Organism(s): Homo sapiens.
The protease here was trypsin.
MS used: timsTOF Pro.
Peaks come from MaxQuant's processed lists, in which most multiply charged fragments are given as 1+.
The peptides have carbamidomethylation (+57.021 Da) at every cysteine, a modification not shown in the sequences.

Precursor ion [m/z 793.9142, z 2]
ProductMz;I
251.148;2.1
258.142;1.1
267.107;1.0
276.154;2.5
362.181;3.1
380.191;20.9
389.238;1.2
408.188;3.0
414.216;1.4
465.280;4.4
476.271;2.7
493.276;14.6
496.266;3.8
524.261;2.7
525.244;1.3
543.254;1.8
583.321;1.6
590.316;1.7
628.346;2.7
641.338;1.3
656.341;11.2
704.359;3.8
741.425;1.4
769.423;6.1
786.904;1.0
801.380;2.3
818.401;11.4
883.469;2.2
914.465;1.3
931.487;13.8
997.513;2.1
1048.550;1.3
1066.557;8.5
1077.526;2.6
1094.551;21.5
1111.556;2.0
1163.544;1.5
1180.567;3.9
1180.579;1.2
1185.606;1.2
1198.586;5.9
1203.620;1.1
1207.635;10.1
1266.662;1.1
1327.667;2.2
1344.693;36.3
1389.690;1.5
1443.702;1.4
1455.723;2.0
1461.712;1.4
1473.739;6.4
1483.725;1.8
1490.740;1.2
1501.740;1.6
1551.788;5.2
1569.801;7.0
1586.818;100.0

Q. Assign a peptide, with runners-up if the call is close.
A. LEHLYLNNNSIEK
Estimated probability: 0.99

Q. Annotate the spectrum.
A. {"y2-H2O": 258.142, "int EH": 267.107, "y2": 276.154, "b3-H2O": 362.181, "b3": 380.191, "y3": 389.238, "int HLY": 414.216, "a4": 465.280, "y4": 476.271, "b4": 493.276, "int EHLY": 543.254, "y5": 590.316, "a5": 628.346, "b5": 656.341, "y6": 704.359, "b6": 769.423, "y7-NH3": 801.380, "y7": 818.401, "b7": 883.469, "y8-NH3": 914.465, "y8": 931.487, "b8": 997.513, "y9-NH3": 1077.526, "y9": 1094.551, "b9": 1111.556, "b10-H2O": 1180.579, "b10": 1198.586, "y10": 1207.635, "y11-NH3": 1327.667, "y11": 1344.693, "y12-H2O": 1455.723, "y12": 1473.739, "precursor": 1586.818}

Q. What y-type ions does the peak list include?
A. y2, y3, y4, y5, y6, y7, y8, y9, y10, y11 and y12.

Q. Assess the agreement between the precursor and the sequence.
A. Taking 793.9123 as the calculated m/z, the error equals +2.4 ppm.

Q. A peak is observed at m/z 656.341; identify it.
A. m/z 656.341 corresponds to b5, i.e. the first 5 residues (LEHLY), charge 1+.

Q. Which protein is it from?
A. Prolargin (PRELP, P51888), residues 313 to 325.